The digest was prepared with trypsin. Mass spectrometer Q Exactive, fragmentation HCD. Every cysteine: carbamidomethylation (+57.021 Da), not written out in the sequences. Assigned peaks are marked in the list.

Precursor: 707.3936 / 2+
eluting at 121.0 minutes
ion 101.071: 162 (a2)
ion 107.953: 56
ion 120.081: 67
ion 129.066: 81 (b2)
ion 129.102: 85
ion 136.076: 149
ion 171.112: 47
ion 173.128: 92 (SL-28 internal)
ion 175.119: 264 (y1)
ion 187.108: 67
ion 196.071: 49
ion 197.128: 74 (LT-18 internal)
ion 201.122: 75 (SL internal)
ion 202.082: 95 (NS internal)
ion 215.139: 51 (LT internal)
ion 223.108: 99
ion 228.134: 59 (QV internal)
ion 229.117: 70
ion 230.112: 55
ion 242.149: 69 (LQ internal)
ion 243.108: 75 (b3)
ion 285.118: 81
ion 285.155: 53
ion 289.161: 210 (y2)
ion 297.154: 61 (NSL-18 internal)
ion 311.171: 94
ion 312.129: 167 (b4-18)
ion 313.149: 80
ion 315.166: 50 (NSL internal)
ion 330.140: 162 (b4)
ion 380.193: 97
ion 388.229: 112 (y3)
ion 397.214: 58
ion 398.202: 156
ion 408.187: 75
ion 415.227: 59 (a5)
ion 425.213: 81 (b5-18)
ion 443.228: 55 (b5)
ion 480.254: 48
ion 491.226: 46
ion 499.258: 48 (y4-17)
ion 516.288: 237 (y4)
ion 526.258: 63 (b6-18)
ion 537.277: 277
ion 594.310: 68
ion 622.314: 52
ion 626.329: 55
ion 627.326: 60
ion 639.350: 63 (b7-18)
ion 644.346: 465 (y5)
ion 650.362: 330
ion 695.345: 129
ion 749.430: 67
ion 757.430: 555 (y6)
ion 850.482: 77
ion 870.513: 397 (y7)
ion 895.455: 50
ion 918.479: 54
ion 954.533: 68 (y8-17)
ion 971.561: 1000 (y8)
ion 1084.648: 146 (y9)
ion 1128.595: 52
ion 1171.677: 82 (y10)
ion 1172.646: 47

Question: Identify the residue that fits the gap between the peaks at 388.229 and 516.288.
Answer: Observed difference: 128.059. Matching residue: glutamine (Q). Residue mass: 128.059.

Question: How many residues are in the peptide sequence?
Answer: 13 residues.

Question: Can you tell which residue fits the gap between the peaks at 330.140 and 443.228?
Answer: The spacing of 113.088 matches leucine or isoleucine (L/I), whose residue mass is 113.084.

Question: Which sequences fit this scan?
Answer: GANSLTLLQQVNR - confident, 99%